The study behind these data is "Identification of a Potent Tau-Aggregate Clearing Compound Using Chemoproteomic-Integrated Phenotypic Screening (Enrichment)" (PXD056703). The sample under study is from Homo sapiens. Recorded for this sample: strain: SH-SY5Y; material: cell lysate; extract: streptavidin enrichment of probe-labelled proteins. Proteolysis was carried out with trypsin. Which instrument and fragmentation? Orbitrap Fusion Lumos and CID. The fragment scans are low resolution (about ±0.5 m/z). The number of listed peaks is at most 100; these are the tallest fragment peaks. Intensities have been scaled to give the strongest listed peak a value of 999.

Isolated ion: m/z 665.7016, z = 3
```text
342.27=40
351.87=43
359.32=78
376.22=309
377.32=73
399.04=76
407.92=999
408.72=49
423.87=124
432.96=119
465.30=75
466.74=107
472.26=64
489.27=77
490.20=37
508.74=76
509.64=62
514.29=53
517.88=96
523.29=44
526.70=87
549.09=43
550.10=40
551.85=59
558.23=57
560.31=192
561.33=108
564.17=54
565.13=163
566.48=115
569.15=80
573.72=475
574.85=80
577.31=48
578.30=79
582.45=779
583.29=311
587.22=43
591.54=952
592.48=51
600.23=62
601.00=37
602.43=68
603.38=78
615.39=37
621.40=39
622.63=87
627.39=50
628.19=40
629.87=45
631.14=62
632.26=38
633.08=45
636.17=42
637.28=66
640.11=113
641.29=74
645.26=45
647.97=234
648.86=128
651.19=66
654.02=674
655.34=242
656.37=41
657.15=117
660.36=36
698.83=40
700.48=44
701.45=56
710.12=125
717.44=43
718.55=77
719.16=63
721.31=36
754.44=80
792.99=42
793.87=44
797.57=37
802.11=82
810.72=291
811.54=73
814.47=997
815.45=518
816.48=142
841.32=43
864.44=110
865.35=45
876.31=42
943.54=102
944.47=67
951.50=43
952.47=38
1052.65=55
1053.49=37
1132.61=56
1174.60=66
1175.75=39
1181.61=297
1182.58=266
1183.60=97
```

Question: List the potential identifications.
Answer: NK[TMT6plex]QTYSTEPNNLK[TMT6plex]
Reliability: very high

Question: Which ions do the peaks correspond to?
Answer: 407.92 [y5^2] | 814.47 [y5] | 591.54 [b8^2] | 582.45 [b8-18^2 or b3-18] | 815.45 [y5+i] | 376.22 [y1] | 1181.61 [b8] | 810.72 [b12^2] | 1182.58 [b8+i] | 647.97 [y9^2] | 432.96 [b5^2] | 566.48 [y8^2] | 640.11 [b9^2] | 864.44 [b5] | 943.54 [y6] | 517.88 [b7-18^2] | 526.70 [b7^2] | 603.38 [y3] | 489.27 [y2] | 377.32 [y1+i] | 944.47 [y6+i] | 600.23 [b3] | 701.45 [b4] | 1052.65 [b7] | 865.35 [b5+i] | 951.50 [b6] | 717.44 [y4] | 1053.49 [b7+i]

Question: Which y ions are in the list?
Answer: y1, y2, y3, y4, y5, y6, y8 and y9.